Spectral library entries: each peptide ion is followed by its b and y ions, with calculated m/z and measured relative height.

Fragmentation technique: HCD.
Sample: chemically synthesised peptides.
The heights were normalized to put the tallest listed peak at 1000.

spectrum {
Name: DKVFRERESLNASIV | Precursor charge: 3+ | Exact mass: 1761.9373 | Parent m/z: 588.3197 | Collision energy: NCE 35
118.086/457 "y1",231.170/146 "y2",244.129/61 "b2",343.198/28 "b3"
466.259/24 "b7++",503.282/9 "y5",530.780/39 "b8++",574.296/52 "b9++"
630.838/112 "b10++",687.860/528 "b11++",710.881/19 "y12++",723.378/367 "b12++"
760.415/30 "y13++",766.894/1000 "b13++",775.410/29 "b6",823.436/134 "b14++"
}

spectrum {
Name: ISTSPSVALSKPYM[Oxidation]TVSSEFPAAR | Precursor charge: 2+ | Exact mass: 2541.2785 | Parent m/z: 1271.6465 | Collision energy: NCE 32
175.119/160 "y1",201.123/101 "b2",414.246/287 "y4",561.314/292 "y5"
672.356/91 "b7",743.393/198 "b8",800.395/118 "y14++",864.421/225 "y8"
900.453/121 "y16++",935.972/146 "y17++",963.489/112 "y9",1064.537/138 "y10"
1071.604/144 "b11",1077.549/267 "y20++",1471.689/1000 "y13",1599.784/150 "y14"
1686.816/300 "y15",1799.900/189 "y16",1870.937/126 "y17"
}

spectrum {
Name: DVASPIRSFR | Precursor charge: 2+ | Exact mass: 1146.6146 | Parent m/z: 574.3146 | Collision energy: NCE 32
175.119/443 "y1",215.103/263 "b2",286.140/170 "b3",373.172/41 "b4"
388.232/69 "y6++",431.748/49 "y7++",467.267/126 "y8++",516.801/1000 "y9++"
565.320/123 "y4",775.457/71 "y6",862.489/42 "y7",933.526/50 "y8"
973.510/87 "b9"
}

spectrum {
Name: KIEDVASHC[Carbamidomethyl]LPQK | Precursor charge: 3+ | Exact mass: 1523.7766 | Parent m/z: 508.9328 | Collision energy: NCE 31
147.113/851 "y1",242.186/139 "b2",275.171/134 "y2",372.224/861 "y3"
391.703/279 "y6++",435.219/178 "y7++",440.730/134 "b8++",470.737/270 "y8++"
485.308/127 "y4",486.256/178 "b4",520.271/332 "y9++",520.745/473 "b9++"
577.287/346 "b10++",577.785/397 "y10++",585.324/125 "b5",625.814/129 "b11++"
642.306/1000 "y11++",645.339/408 "y5",656.361/104 "b6",689.843/117 "b12++"
698.848/623 "y12++",743.393/123 "b7",782.398/205 "y6",869.430/221 "y7"
880.452/98 "b8",940.467/161 "y8"
}

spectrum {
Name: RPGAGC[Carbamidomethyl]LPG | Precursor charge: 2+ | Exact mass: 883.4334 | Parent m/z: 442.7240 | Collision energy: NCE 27
173.092/1000 "y2",220.124/2 "b5++",254.161/11 "b2",286.176/21 "y3"
300.140/59 "b6++",311.183/18 "b3",356.682/53 "b7++",382.220/6 "b4"
405.208/19 "b8++",439.241/14 "b5",599.272/267 "b6",712.356/724 "b7"
}

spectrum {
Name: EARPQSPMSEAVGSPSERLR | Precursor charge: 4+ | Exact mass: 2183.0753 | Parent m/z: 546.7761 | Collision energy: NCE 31
175.119/51 "y1",201.087/11 "b2",222.656/11 "y3++",335.169/201 "b6++"
379.219/36 "y6++",383.696/286 "b7++",422.735/34 "y7++",449.216/54 "b8++"
451.246/383 "y8++",454.241/13 "b4",492.732/39 "b9++",500.780/281 "y9++"
505.924/96 "y14+++",536.299/496 "y10++",557.253/26 "b10++",582.299/18 "b5"
592.772/30 "b11++",600.820/234 "y11++",644.336/1000 "y12++",669.331/454 "b6"
709.856/133 "y13++",758.383/161 "y14++",897.425/66 "b8",984.457/24 "b9"
1113.499/22 "b10",1184.536/18 "b11"
}

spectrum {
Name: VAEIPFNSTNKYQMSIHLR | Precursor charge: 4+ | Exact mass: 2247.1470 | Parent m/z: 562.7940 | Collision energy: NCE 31
171.113/509 "b2",175.119/216 "y1",213.135/38 "y3++",288.203/50 "y2"
300.155/441 "b3",378.713/22 "y6++",413.239/26 "b4",425.262/220 "y3"
531.272/28 "y13+++",538.346/67 "y4",588.321/38 "y9++",612.646/1000 "y15+++"
625.378/275 "y5",645.343/93 "y10++",650.340/138 "y16+++",695.867/78 "y11++"
739.383/201 "y12++",756.419/234 "y6",796.404/541 "y13++",869.938/348 "y14++"
884.477/190 "y7",918.465/799 "y15++",1047.540/168 "y8",1175.635/33 "y9"
}

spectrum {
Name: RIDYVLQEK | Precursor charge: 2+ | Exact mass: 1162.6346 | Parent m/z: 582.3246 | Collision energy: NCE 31
147.113/392 "y1",259.153/30 "y4++",270.192/33 "b2",276.155/376 "y2"
324.179/18 "b5++",380.721/80 "b6++",385.219/397 "b3",404.214/123 "y3"
444.751/16 "b7++",504.274/4 "y8++",509.272/24 "b8++",517.298/180 "y4"
548.283/302 "b4",616.366/32 "y5",647.351/982 "b5",760.435/1000 "b6"
779.430/155 "y6",888.494/768 "b7",894.457/36 "y7",1007.541/34 "y8"
1017.536/490 "b8"
}